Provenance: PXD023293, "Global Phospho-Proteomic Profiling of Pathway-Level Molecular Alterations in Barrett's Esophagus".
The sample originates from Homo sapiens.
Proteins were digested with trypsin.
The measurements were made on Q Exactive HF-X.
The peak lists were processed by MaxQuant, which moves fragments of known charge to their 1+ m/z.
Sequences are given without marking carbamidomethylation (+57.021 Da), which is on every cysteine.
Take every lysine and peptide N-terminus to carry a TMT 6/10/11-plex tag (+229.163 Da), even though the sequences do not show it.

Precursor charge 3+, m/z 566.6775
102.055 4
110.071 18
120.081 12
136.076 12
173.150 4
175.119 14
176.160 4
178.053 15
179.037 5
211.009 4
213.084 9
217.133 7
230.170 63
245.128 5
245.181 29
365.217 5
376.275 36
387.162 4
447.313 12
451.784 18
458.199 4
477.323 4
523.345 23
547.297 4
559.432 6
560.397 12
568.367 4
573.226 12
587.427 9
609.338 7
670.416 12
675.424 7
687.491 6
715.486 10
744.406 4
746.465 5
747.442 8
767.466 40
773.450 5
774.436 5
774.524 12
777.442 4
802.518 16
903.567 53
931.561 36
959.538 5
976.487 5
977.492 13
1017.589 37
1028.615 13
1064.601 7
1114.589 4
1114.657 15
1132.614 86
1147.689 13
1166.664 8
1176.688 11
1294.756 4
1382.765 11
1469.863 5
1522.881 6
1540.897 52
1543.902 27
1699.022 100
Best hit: KQSEPFFK (prob. 99%)
Modifications: only the fixed ones | Molecular formula: C72[13C]12H131N14[15N]3O19 | Calculated mass: 1697.0121 Da | Intensity explained: 35% | Bonds covered: 7 of 7 | Measured neutral mass: 1697.011 Da | Order not shown by the fragments: none
Ions assigned: y1 = 376.28, y2 = 523.35, y3 = 670.42, y4 = 767.47, b1 = 587.43, b2 = 715.49, b3 = 802.52, b4 = 931.56, b5 = 1028.62, y7-18(2+) = 547.30, a1 = 559.43, a2 = 687.49, a3 = 774.52, a4 = 903.57, imm(E) = 102.06, imm(F) = 120.08, tag ion = 230.17